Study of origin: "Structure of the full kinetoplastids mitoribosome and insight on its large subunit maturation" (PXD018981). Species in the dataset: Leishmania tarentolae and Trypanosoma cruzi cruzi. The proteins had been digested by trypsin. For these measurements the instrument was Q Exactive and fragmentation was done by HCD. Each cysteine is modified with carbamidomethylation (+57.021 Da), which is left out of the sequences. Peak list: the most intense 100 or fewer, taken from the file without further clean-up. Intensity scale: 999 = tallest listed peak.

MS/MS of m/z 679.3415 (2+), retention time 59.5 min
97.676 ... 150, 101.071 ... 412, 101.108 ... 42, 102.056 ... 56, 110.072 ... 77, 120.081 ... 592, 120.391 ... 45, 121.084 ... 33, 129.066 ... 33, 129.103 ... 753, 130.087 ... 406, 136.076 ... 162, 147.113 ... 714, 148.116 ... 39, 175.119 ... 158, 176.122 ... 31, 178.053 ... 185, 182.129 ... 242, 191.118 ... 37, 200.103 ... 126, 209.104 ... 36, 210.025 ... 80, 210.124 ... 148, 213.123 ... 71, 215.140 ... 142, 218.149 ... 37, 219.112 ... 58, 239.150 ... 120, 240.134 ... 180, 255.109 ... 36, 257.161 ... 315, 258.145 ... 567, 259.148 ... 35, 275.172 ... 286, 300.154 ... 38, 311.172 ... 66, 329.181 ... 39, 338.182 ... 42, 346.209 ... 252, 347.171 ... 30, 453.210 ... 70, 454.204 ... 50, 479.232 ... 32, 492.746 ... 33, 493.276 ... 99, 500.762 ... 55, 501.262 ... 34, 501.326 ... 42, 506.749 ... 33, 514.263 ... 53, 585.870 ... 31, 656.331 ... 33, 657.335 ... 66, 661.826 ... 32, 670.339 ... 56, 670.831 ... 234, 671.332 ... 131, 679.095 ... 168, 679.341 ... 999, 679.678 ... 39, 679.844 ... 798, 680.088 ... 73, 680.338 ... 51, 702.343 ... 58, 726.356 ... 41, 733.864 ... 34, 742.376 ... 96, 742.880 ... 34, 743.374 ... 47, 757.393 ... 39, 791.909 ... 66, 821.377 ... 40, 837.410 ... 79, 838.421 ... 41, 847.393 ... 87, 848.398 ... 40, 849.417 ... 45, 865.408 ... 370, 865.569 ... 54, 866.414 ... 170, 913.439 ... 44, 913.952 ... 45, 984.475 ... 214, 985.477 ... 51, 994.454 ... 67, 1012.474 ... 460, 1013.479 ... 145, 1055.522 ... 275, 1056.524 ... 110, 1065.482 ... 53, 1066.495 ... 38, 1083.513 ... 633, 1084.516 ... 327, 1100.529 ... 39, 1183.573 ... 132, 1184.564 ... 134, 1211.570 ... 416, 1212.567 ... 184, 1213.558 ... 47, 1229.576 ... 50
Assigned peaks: 147.113 y1; 275.172 y2; 346.209 y3; 493.276 y4; 757.393 y6; 500.762 y8^2; 514.263 b4; 702.343 b6; 865.408 b7; 1012.474 b8; 1083.513 b9; 1211.570 b10; 129.103 y1-18; 130.087 y1-17; 257.161 y2-18; 258.145 y2-17; 329.181 y3-17; 847.393 b7-18; 994.454 b8-18; 102.056 a1; 215.140 a2; 837.410 a7; 984.475 a8; 1055.522 a9; 1183.573 a10; 670.339 precursor-18^2; 670.831 precursor-17^2; 679.341 precursor^2; 191.118 internal-FA-28; 200.103 internal-AQ; 219.112 internal-FA; 347.171 internal-FAQ; 101.071 imm Q; 101.108 imm K; 120.081 imm F; 136.076 imm Y; 121.084 imm F 13C; 148.116 y1 13C; 259.148 y2-17 13C; 501.262 y8^2 13C; 671.332 precursor-17^2 13C; 679.844 precursor^2 13C; 848.398 b7-18 13C; 866.414 b7 13C; 985.477 a8 13C; 1013.479 b8 13C; 1056.524 a9 13C; 1084.516 b9 13C; 1212.567 b10 13C
Potential peptides:
- ELDRSTYFAQK	99%
Modifications: none | Elemental formula: C60H92N16O20 | Monoisotopic mass: 1356.6674 Da | Matched intensity: 77% | Source protein: Uncharacterized protein (LtaPh_0304900, A0A640KCT2) | Protein's organism: Leishmania tarentolae | Measured neutral mass: 1356.668 Da | Stretches of unproven order: E1-D3